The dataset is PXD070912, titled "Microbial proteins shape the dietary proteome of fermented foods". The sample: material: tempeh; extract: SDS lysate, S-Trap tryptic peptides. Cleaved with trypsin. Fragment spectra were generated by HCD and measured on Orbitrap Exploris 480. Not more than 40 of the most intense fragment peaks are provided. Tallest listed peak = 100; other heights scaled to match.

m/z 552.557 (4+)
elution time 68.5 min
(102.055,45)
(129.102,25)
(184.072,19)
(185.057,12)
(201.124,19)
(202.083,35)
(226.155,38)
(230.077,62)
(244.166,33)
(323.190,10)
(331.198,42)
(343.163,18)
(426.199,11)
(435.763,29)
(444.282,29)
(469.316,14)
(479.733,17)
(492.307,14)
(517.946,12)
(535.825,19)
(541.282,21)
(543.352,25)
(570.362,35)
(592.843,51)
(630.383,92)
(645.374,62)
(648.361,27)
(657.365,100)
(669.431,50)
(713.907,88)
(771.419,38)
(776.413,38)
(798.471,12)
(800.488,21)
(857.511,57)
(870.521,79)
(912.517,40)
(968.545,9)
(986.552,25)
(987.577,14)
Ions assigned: -
Assignment: unknown
Precursor neutral mass: 2206.199 Da